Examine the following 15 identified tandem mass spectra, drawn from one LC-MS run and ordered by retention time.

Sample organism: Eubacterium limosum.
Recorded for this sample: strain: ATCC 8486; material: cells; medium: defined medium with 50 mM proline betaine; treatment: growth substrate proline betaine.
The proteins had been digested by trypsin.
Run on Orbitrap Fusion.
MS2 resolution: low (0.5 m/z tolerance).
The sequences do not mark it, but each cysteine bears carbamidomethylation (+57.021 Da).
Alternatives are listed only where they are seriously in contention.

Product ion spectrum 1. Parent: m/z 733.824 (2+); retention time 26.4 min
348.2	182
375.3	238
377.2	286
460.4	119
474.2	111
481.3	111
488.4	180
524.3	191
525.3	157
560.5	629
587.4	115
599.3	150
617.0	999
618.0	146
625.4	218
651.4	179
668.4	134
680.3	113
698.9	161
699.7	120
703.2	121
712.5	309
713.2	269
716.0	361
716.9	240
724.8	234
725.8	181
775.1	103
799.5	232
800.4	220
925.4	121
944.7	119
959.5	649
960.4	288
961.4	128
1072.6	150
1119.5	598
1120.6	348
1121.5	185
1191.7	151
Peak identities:
377.2	y3 +TTR
524.3	y4 +F
625.4	y5 +T
712.5	y6 +S
799.5	y7 +S
959.5	y8 +C
1119.5	y9 +C
560.5	y9++
617.0	y10++ +I
348.2	b3 +SFI
668.4	b5 +CC
925.4	b8-H2O
724.8	p-H2O++
960.4	y8 isotope
1120.6	y9 isotope
Candidate: SFICCSSTFTTR
Confidence in the match: secure
Could also be: none found
Bonds covered: 8 of 11

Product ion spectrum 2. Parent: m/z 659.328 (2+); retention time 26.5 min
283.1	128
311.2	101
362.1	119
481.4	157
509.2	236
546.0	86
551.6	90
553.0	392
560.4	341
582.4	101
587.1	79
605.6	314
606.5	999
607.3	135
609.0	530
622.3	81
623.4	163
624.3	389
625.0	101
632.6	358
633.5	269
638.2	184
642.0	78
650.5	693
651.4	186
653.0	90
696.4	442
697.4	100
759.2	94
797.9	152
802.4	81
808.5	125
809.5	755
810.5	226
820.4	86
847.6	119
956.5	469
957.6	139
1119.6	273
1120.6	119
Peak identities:
481.4	y4
582.4	y5 +T
696.4	y6 +N
809.5	y7 +I
956.5	y8 +F
1119.6	y9 +Y
560.4	y9++
609.0	y10++ +P
362.1	b3 +TPY
509.2	b4 +F
622.3	b5 +I
820.4	b7-NH3
650.5	p-H2O++
697.4	y6 isotope
810.5	y7 isotope
957.6	y8 isotope
1120.6	y9 isotope
Candidate: TPYFINTGNYK
Confidence in the match: secure
Could also be: none found
Bonds covered: 7 of 10

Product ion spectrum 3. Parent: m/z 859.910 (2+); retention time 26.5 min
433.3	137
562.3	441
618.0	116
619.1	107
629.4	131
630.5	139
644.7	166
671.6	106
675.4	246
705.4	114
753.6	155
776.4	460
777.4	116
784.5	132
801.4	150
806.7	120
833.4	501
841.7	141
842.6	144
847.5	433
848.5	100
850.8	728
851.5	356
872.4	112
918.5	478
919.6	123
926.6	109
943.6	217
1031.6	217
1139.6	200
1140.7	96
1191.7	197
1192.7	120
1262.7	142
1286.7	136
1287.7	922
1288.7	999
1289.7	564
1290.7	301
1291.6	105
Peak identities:
433.3	y4
562.3	y5 +E
675.4	y6 +I
776.4	y7 +T
847.5	y8 +A
918.5	y9 +A
1031.6	y10 +L
1191.7	y11 +C
1262.7	y12 +A
753.6	y14++ +QD
801.4	b7
872.4	b8 +A
943.6	b9 +A
1286.7	b12 +TIE
784.5	b7-NH3
1139.6	b11-H2O
850.8	p-H2O++
777.4	y7 isotope
848.5	y8 isotope
919.6	y9 isotope
1140.7	b11-H2O isotope
1192.7	y11 isotope
Candidate: VNQDACLAATIENSGR
Confidence in the match: secure
Could also be: none found
Bonds covered: 10 of 15

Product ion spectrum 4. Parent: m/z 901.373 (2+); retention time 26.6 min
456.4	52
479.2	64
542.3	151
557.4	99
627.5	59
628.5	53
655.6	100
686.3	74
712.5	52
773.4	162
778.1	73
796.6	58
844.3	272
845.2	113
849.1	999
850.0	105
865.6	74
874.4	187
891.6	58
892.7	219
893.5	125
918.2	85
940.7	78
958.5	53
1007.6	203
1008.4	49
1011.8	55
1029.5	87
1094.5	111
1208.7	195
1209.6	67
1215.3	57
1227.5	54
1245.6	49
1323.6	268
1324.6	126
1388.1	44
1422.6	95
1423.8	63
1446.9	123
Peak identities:
557.4	y4
686.3	y5 +E
773.4	y6 +S
844.3	y7 +A
1007.6	y8 +Y
1094.5	y9 +S
1208.7	y10 +N
1323.6	y11 +D
1422.6	y12 +V
479.2	b4
958.5	b8
1029.5	b9 +A
1245.6	b11 +SE
1227.5	b11-H2O
892.7	p-H2O++
845.2	y7 isotope
1209.6	y10 isotope
1324.6	y11 isotope
1423.8	y12 isotope
Candidate: TFMVDNSYASECYSK
Confidence in the match: secure
Could also be: none found
Bonds covered: 9 of 14

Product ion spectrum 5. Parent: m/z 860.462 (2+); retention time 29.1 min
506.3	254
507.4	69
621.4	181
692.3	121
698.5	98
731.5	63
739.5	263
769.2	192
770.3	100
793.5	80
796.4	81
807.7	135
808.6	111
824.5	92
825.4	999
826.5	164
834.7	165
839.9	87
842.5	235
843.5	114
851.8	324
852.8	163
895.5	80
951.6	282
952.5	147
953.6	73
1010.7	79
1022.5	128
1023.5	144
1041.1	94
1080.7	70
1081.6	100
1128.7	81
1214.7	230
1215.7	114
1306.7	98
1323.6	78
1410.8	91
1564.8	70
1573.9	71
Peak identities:
506.3	y4
621.4	y5 +D
692.3	y6 +A
793.5	y7 +T
951.6	y9 +GT
1022.5	y10 +A
1323.6	y13 +SDV
698.5	b7
1214.7	b13
1410.8	b15 +PV
1573.9	b16 +Y
1306.7	y13-NH3
1010.7	b11-H2O
1081.6	b12-H2O
851.8	p-H2O++
507.4	y4 isotope
952.5	y9 isotope
1215.7	b13 isotope
Candidate: IALVSDVAGTTADPVYK
Confidence in the match: secure
Could also be: none found
Bonds covered: 9 of 16

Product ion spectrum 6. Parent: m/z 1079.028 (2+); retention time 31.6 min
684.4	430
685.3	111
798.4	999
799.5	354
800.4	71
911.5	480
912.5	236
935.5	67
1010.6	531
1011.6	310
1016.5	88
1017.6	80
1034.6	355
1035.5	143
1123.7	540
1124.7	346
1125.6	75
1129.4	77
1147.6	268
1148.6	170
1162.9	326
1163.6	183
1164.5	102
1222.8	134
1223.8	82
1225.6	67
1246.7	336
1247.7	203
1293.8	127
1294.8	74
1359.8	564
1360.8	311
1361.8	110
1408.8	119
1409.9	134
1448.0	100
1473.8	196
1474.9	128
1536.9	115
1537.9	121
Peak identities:
684.4	y5
798.4	y6 +N
911.5	y7 +I
1010.6	y8 +V
1123.7	y9 +L
1222.8	y10 +V
1293.8	y11 +A
1408.8	y12 +D
1536.9	y14 +GA
935.5	b9
1034.6	b10 +V
1147.6	b11 +L
1246.7	b12 +V
1359.8	b13 +I
1473.8	b14 +N
1016.5	b10-H2O
685.3	y5 isotope
799.5	y6 isotope
912.5	y7 isotope
1011.6	y8 isotope
1035.5	b10 isotope
1124.7	y9 isotope
1148.6	b11 isotope
1223.8	y10 isotope
1247.7	b12 isotope
1294.8	y11 isotope
1360.8	b13 isotope
1474.9	b14 isotope
1537.9	y14 isotope
Candidate: YAEEQGADAVLVINPYYNK
Confidence in the match: secure
Could also be: none found
Bonds covered: 9 of 18

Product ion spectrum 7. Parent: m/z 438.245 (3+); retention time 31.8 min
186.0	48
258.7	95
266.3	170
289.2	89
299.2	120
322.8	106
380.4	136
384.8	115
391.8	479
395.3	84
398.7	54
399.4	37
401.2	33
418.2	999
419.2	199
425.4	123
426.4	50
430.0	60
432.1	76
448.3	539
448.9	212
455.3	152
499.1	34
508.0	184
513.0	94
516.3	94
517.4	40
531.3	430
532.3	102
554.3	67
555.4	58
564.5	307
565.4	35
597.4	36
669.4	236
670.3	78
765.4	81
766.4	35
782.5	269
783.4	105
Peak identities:
289.2	y2 +NR
418.2	y3 +E
531.3	y4 +I
266.3	y4++
322.8	y5++ +L
380.4	y6++ +D
430.0	y7++ +V
508.0	y9++ +GV
564.5	y10++ +I
186.0	b2 +NA
299.2	b3 +I
455.3	b5 +GV
554.3	b6 +V
669.4	b7 +D
782.5	b8 +L
391.8	b8++
448.3	b9++ +I
513.0	b10++ +E
401.2	y3-NH3
765.4	b8-NH3
419.2	y3 isotope
532.3	y4 isotope
670.3	b7 isotope
766.4	b8-NH3 isotope
783.4	b8 isotope
Candidate: NAIGVVDLIENR
Confidence in the match: secure
Could also be: none found
Bonds covered: 8 of 11

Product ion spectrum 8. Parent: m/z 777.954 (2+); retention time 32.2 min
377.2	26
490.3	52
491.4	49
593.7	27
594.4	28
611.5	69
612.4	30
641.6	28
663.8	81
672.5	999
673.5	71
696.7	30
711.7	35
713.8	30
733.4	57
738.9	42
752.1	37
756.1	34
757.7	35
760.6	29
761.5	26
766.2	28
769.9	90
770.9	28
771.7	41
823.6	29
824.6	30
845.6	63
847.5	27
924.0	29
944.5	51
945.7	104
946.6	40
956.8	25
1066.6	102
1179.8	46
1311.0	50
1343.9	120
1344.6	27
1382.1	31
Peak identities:
377.2	y3 +MAR
490.3	y4 +L
845.6	y8
944.5	y9 +V
611.5	b6
823.6	b8 +VI
769.9	p-NH3++
612.4	b6 isotope
Candidate: VIPTTVVINGALMAR
Confidence in the match: probable
Could also be: none found
Bonds covered: 5 of 14

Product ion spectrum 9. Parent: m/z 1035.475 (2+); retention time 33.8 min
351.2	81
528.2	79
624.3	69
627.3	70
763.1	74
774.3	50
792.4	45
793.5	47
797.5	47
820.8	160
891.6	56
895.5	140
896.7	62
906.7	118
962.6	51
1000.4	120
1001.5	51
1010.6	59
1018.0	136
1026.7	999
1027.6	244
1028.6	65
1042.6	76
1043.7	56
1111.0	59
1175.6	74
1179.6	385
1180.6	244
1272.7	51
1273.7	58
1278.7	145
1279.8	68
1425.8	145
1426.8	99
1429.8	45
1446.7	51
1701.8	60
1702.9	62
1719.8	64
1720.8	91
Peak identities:
351.2	y3 +GFK
624.3	y6 +TGD
895.5	y9 +SAI
1042.6	y10 +F
1179.6	y11 +H
1278.7	y12 +V
1425.8	y13 +F
763.1	y14++ +V
820.8	y15++ +D
906.7	y17++ +GD
792.4	b7
891.6	b8 +V
1175.6	b10 +HF
1446.7	b13 +SAI
1719.8	b16 +TGD
528.2	b5-H2O
627.3	b6-H2O
774.3	b7-H2O
1010.6	b9-H2O
1701.8	b16-H2O
1026.7	p-H2O++
896.7	y9 isotope
1043.7	y10 isotope
1180.6	y11 isotope
1279.8	y12 isotope
1426.8	y13 isotope
1702.9	b16-H2O isotope
Candidate: EEGDDVFVHFSAITGDGFK
Confidence in the match: secure
Could also be: none found
Bonds covered: 10 of 18

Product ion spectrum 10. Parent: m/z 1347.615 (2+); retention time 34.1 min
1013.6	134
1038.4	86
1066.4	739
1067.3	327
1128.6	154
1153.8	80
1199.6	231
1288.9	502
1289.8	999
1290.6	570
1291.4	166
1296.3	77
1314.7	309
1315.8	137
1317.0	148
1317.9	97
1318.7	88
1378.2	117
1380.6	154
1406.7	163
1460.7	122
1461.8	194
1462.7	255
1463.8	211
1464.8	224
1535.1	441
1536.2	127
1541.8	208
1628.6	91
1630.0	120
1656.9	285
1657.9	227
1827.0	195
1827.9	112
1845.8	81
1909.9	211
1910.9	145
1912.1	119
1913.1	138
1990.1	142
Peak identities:
1013.6	y8
1128.6	y9 +D
1199.6	y10 +A
1314.7	y11 +D
1541.8	y13 +NL
1656.9	y14 +D
1827.0	y16 +AV
1990.1	y17 +Y
1038.4	b10
1153.8	b11 +D
1380.6	b13 +NL
1315.8	y11 isotope
1657.9	y14 isotope
1827.9	y16 isotope
Candidate: FSAEAAQYAVDNLDADYNYNALQK
Confidence in the match: probable
Could also be: none found
Bonds covered: 8 of 23

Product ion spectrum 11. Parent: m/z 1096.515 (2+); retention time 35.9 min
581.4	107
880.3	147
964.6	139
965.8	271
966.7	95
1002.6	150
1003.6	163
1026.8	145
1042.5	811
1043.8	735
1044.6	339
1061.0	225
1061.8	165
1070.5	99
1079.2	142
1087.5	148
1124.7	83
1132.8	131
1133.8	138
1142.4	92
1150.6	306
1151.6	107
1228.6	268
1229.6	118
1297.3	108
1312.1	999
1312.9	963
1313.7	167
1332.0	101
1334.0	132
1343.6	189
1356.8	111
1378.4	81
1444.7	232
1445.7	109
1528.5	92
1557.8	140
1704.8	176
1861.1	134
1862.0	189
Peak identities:
581.4	y5
1042.5	y9
1228.6	y11 +GE
1343.6	y12 +D
1444.7	y13 +T
1557.8	y14 +L
1704.8	y15 +F
964.6	b8
1150.6	b10 +GE
1003.6	b9-H2O
1087.5	p-H2O++
1151.6	b10 isotope
1229.6	y11 isotope
1445.7	y13 isotope
Candidate: QFVIFLTDGEPNSYSGFDR
Confidence in the match: probable
Could also be: none found
Bonds covered: 7 of 18

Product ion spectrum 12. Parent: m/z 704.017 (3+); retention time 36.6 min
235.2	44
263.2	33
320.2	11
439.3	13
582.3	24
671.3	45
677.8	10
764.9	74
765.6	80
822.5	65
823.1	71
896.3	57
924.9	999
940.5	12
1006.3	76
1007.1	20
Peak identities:
764.9	y13++
822.5	y14++ +D
896.3	y15++ +F
1006.3	y17++ +YG
263.2	b2 +VY
320.2	b3 +G
582.3	b5 +FD
235.2	a2
924.9	b16++ or y16++
Candidate: VYGFDPYLSIEHAWGLSR
Confidence in the match: probable
Could also be: none found
Bonds covered: 5 of 17

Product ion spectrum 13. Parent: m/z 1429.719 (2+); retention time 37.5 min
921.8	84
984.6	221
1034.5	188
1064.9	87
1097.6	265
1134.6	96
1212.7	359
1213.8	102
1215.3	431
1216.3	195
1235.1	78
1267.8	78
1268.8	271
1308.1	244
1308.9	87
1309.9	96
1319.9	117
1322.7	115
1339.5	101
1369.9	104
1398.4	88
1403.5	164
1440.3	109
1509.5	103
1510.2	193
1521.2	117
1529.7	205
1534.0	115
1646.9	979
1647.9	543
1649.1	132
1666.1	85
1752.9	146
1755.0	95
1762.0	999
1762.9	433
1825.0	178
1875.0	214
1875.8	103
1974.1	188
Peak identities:
1034.5	y9
1319.9	y12 +GEV
1646.9	y15 +PET
1762.0	y16 +D
1875.0	y17 +I
1974.1	y18 +V
1322.7	y25++
984.6	b10
1097.6	b11 +I
1212.7	b12 +D
1825.0	b18
1213.8	b12 isotope
1647.9	y15 isotope
1762.9	y16 isotope
1875.8	y17 isotope
Candidate: ITGQVAAEDVIDPETGEVLAEEGQIFK
Confidence in the match: probable
Could also be: none found
Bonds covered: 7 of 26

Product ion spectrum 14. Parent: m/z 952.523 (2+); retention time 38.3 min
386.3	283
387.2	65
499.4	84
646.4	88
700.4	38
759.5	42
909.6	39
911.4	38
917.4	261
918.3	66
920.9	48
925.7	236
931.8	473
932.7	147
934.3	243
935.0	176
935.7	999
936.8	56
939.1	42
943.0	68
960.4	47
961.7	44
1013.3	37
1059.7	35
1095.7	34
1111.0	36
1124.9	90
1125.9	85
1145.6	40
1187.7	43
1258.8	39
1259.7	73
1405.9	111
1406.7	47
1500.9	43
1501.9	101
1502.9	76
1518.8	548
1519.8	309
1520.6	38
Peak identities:
386.3	y3 +PNR
499.4	y4 +I
646.4	y5 +F
759.5	y6 +I
960.4	y8 +SN
1059.7	y9 +V
1187.7	y10 +Q
1145.6	b11
1258.8	b12 +I
1405.9	b13 +F
1518.8	b14 +I
700.4	b7-NH3
1500.9	b14-H2O
1501.9	b14-NH3
387.2	y3 isotope
1406.7	b13 isotope
1502.9	b14-NH3 isotope
1519.8	b14 isotope
Candidate: TFNLAGLQVSNIFIPNR
Confidence in the match: probable
Could also be: none found
Bonds covered: 7 of 16

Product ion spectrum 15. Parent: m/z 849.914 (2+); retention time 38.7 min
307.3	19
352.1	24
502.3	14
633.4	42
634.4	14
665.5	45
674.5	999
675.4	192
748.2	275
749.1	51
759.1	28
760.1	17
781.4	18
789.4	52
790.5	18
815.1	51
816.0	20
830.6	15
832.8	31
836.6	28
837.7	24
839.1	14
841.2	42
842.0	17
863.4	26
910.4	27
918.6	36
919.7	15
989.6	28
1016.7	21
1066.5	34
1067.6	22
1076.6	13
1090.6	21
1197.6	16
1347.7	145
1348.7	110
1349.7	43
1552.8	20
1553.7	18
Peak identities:
502.3	y4
633.4	y5 +M
789.4	y7 +GV
918.6	y8 +E
989.6	y9 +A
1090.6	y10 +T
1347.7	y12 +PC
674.5	y12++
748.2	y13++ +F
352.1	b3 +GFF
781.4	b7
910.4	b8 +E
1066.5	b10 +GV
1197.6	b11 +M
1552.8	b14 +ELL
665.5	y12-H2O++
634.4	y5 isotope
790.5	y7 isotope
919.7	y8 isotope
1067.6	b10 isotope
1348.7	y12 isotope
1553.7	b14 isotope
Candidate: GFFPCTAEGVMELLK
Confidence in the match: secure
Could also be: none found
Bonds covered: 9 of 14